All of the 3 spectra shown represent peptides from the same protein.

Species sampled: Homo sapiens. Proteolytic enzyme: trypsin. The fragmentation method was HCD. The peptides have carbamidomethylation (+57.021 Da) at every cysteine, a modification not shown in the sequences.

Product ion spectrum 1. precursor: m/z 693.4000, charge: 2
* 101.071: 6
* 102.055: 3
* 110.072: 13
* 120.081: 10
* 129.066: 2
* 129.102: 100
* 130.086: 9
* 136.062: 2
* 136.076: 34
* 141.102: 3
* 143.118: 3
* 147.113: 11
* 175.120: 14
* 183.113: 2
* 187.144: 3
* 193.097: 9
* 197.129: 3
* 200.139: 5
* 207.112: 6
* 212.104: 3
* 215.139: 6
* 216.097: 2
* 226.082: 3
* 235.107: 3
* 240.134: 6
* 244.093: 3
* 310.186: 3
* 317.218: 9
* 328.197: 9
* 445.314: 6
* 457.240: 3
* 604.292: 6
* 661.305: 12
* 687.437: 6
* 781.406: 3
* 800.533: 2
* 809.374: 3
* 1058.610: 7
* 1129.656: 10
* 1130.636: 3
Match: GAKAEEILEKGLK
Assignment confidence: 90%
Close rivals: none
Explained peaks:
101.071  a2+
102.055  imm. E
129.066  b2+
129.102  y1-H2O+
130.086  y1-NH3+
147.113  y1+
240.134  b3-NH3+
310.186  b4-H2O+
317.218  y3+
328.197  b4+
445.314  y4+
457.240  b5+
687.437  y6+
800.533  y7+
1058.610  y9+
1129.656  y10+

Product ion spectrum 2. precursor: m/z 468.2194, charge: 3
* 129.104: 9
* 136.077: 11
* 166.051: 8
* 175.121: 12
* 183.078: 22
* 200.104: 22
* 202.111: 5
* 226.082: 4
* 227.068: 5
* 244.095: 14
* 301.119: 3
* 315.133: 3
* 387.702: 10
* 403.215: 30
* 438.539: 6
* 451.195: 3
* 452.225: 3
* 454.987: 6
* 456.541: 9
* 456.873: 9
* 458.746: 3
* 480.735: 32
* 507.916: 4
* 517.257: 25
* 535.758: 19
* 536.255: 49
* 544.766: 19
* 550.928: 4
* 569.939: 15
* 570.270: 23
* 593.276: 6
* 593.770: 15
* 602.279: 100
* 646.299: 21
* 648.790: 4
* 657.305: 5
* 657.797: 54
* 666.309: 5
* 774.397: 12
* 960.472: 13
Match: AQDQGEKENPMR
Assignment confidence: 99%
Close rivals: none
Explained peaks:
175.121  y1+
183.078  b2-NH3+
200.104  b2+
202.111  y3++
244.095  internal QD
301.119  internal DQG
315.133  b3+
387.702  y6++
403.215  y3+
452.225  y7++
480.735  y8++
517.257  y4+
535.758  y9-H2O++
536.255  y9-NH3++
544.766  y9++
593.276  y10-H2O++
593.770  y10-NH3++
602.279  y10++
646.299  y5+
657.305  y11-H2O++
657.797  y11-NH3++
666.309  y11++
774.397  y6+
960.472  y8+

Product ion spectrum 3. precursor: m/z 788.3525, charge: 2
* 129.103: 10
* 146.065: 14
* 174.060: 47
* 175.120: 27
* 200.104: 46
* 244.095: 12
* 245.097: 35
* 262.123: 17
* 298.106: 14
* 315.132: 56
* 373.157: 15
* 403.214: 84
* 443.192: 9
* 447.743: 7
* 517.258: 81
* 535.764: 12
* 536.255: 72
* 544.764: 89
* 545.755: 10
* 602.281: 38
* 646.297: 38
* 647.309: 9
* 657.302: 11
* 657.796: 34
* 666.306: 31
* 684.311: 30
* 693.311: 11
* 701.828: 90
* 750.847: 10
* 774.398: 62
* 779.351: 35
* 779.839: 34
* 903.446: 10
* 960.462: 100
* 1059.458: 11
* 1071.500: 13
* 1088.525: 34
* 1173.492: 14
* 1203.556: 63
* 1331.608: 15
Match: (ac)-MAQDQGEKENPMR
Assignment confidence: 99%
Close rivals: none
Explained peaks:
146.065  a1+
174.060  b1+
175.120  y1+
200.104  internal AQ
244.095  internal QD
245.097  b2+
315.132  internal AQD
373.157  b3+
403.214  y3+
443.192  internal AQDQ
517.258  y4+
535.764  y9-H2O++
536.255  y9-NH3++
544.764  y9++
602.281  y10++
646.297  y5+
657.302  y11-H2O++
657.796  y11-NH3++
666.306  y11++
693.311  y12-NH3++
701.828  y12++
774.398  y6+
779.351  parent-H2O++
779.839  parent-NH3++
903.446  y7+
960.462  y8+
1059.458  b9+
1071.500  y9-NH3+
1088.525  y9+
1173.492  b10+
1203.556  y10+
1331.608  y11+

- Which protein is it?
  Large ribosomal subunit protein uL5 (RPL11, P62913).

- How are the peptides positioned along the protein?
  MAQDQGEKENPMR (1-13), AQDQGEKENPMR (2-13), GAKAEEILEKGLK (76-88).

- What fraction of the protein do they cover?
  In residues: 26 of 178, or 15%.